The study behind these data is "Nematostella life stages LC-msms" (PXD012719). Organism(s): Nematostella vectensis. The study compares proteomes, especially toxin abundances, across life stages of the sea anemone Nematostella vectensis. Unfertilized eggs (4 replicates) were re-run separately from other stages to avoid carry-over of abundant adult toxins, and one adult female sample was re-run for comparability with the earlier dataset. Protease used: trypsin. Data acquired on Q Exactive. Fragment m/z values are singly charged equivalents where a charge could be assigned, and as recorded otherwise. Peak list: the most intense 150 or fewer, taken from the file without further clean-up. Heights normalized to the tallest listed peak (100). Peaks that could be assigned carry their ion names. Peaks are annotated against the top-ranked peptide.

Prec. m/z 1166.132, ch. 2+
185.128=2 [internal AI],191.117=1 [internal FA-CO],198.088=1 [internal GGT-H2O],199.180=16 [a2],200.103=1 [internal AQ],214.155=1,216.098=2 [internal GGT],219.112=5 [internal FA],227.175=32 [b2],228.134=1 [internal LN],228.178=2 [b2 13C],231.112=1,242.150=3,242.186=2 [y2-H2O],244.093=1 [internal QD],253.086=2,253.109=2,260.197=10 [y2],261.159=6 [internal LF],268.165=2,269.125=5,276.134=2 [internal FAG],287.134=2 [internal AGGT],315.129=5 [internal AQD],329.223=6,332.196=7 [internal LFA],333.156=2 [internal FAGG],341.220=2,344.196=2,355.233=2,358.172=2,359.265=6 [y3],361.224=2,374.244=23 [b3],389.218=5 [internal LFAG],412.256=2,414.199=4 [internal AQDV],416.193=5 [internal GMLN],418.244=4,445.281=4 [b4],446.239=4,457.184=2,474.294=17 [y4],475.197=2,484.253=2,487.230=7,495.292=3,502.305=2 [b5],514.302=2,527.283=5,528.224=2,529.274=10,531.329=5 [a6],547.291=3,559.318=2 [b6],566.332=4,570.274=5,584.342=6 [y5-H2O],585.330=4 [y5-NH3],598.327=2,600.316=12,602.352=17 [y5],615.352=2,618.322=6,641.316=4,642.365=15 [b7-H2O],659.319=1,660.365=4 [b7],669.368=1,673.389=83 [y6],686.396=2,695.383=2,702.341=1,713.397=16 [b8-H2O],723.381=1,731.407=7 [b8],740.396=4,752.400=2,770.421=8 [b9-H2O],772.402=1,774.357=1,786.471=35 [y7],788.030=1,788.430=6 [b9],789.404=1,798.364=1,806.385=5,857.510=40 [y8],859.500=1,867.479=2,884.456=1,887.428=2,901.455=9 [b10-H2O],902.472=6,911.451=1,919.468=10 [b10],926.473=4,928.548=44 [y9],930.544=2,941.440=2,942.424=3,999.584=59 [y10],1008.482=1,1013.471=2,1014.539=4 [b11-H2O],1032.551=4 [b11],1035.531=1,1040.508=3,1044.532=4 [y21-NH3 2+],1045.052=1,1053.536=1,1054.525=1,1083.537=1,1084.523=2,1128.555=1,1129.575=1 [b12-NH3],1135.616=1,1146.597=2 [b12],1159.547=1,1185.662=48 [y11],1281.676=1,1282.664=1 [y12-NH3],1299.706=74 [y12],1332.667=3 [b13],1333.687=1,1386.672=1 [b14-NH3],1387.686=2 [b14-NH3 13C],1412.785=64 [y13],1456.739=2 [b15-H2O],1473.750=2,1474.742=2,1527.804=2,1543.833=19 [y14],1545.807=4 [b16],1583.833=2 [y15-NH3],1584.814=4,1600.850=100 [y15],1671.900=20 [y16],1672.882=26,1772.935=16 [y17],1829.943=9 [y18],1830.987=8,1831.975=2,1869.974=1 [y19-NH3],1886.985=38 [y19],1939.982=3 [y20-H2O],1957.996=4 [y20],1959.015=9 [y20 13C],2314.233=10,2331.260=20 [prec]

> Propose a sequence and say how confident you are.
ILFAGGTAGMLNWAAAIAQDVLK (secure)

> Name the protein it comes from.
Mitochondrial carnitine/acylcarnitine carrier protein (NEMVEDRAFT_v1g242628, A7S3K4), residues 229 to 251.

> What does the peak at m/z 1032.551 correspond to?
Identity of m/z 1032.551: b11 - the first 11 residues (ILFAGGTAGML), charge 1+.